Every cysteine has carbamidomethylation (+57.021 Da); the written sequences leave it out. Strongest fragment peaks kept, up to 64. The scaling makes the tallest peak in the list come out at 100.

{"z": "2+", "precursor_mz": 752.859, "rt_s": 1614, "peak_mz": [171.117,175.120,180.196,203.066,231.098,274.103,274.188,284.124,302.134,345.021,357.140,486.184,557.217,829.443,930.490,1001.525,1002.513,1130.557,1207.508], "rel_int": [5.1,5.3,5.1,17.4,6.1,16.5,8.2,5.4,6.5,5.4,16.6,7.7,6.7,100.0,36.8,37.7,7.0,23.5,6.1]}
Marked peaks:
ion	m/z
y1	175.120
y2	274.188
y7	829.443
y8	930.490
y9	1001.525
b2	203.066
b3	274.103
b4-H2O	357.140
b5-H2O	486.184
b6-H2O	557.217
TE internal	231.098
ATE-H2O internal	284.124
ATE internal	302.134
Ranked matches:
#1 SDATEATPSLEEVR	99%
Theoretical neutral mass: 1503.7053 Da; Bond coverage: 7 of 13; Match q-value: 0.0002; From protein: chorismate mutase (CCNA_02305, A0A0H3C8Q9); Location: 3-16

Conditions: The biological source of the sample is Caulobacter vibrioides. Sample details: strain: NA1000 derivative; material: cells; extract: anti-FLAG co-immunoprecipitation after formaldehyde crosslinking. Peptides were produced with trypsin as the protease. Measured on Q Exactive Plus (HCD).